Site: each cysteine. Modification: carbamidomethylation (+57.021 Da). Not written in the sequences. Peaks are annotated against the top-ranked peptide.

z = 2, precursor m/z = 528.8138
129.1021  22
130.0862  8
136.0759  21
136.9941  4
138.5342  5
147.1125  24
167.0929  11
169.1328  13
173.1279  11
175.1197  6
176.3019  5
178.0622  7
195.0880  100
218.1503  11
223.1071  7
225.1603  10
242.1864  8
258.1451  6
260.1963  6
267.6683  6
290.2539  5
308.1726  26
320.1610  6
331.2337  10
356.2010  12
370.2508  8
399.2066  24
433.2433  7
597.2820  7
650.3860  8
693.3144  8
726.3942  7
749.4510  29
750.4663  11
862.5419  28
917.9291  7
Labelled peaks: y1 +K = 147.11, y2 +A = 218.15, y3 +L = 331.23, y6 +GYV = 650.39, y7 +V = 749.45, y8 +I = 862.54, b2 +GH = 195.09, b3 +I = 308.17, b7 = 726.39, y1-H2O = 129.10, y1-NH3 = 130.09, a2 = 167.09, internal VGY = 320.16, internal IVGY = 433.24, immonium Y = 136.08
Rank 1: GHIVGYVLAK
Match confidence: 99%
PTMs: none; Formula: C50H81N13O12; Calculated mass: 1055.6128 Da; Matched intensity: 65%

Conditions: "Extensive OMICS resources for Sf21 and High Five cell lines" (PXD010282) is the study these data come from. The study's record names Spodoptera frugiperda and Trichoplusia ni. Protease for the digest: trypsin. Peaks come from MaxQuant's processed lists, in which most multiply charged fragments are given as 1+.